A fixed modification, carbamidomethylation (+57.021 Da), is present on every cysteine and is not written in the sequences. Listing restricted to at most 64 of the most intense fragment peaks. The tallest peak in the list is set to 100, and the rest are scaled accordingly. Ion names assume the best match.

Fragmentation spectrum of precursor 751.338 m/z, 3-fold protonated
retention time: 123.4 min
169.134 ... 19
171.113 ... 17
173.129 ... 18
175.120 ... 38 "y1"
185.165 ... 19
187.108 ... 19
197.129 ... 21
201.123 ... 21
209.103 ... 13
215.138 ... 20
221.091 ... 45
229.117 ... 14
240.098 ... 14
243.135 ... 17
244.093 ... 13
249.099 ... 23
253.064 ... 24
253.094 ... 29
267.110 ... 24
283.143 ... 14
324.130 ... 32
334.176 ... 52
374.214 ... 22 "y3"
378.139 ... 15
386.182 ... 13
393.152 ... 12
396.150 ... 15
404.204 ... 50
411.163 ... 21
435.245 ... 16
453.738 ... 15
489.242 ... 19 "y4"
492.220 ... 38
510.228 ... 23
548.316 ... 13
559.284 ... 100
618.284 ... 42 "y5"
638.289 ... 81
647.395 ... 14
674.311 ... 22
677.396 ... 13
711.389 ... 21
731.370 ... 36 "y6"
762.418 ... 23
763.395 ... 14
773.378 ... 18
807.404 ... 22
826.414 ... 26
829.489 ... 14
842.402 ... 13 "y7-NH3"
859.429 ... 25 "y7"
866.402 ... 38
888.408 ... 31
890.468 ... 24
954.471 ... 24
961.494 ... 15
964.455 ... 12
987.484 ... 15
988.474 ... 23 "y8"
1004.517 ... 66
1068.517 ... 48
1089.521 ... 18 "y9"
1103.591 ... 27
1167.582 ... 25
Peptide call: ADQQAEYDELTEQLEDQAR
Conf.: 0.90
Modified residues: none; Calculated mass: 2250.9877 Da; Explained intensity: 14%; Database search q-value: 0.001; Protein match: Myosin-2 (myo-2, P12845); Position in protein: 1153-1171; Observed mass: 2250.992 Da; Order not shown by the fragments: A1-L10, Q17-A18

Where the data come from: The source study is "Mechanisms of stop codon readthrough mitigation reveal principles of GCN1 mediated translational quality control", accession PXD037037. The study covers Caenorhabditis elegans and Homo sapiens. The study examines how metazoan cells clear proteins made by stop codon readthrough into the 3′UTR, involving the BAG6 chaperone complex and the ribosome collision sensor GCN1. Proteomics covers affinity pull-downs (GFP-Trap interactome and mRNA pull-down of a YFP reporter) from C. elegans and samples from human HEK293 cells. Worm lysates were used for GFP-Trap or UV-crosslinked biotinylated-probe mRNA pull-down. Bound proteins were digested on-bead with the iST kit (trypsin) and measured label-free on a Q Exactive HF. Enzyme: trypsin. The mass spectrometer used was Q Exactive HF, with HCD as the fragmentation method.